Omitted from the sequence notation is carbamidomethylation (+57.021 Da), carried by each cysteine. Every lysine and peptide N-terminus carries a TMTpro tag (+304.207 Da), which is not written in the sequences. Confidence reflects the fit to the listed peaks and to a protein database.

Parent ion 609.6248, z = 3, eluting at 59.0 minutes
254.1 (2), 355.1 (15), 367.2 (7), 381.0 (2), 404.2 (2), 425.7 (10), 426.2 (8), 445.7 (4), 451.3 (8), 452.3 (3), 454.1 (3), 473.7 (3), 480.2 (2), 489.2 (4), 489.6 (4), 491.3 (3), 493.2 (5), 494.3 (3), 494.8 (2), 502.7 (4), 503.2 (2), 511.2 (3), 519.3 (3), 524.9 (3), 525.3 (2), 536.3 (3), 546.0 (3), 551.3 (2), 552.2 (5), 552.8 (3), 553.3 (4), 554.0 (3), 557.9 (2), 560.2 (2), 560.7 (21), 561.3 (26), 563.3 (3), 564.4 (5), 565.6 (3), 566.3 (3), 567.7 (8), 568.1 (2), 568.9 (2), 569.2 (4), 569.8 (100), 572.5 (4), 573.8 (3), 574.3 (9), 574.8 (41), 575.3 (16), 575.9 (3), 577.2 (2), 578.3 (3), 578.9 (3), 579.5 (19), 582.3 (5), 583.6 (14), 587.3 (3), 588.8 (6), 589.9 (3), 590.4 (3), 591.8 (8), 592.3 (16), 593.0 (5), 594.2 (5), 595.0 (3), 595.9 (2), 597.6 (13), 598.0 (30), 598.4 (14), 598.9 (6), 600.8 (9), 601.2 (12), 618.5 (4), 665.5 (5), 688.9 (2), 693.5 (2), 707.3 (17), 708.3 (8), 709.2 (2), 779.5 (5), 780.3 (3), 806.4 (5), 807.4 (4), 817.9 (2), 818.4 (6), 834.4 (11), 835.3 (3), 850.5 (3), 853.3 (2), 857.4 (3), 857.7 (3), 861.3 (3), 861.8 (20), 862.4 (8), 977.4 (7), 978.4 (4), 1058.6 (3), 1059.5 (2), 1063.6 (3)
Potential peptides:
1. WSSNAGNVDVHYSS (90%)
Molecular formula: C73[13C]7H116N20[15N]2O27 | Monoisotopic mass: 1825.8556 Da | Share of listed intensity explained: 20% | Precursor neutral mass: 1825.853 Da | Peptide ends: one end was not made by the enzyme | Residues whose order the peaks leave open: S3-N4, G6-N7, H11-S13
Peak annotations:
ion	m/z
b8^2	560.7
b13^2	861.8
y6	707.3
y5	592.3
b5^2	425.7
y5-18	574.3
y6 iso1	708.3
y9	977.4
y4	493.2
b4	779.5
y7	806.4
y9 iso1	978.4
b5	850.5
b1	491.3
b2	578.3
b4 iso1	780.3

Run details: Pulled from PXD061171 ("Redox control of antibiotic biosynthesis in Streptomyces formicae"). The sample was prepared from Streptomyces formicae. Recorded for this sample: material: whole-cell biomass; medium: SFM agar; time: 5 days growth. Cleaved with trypsin. Instrument and fragmentation method: Orbitrap Eclipse, CID. Low-resolution MS/MS; allow 0.5 m/z on fragment masses.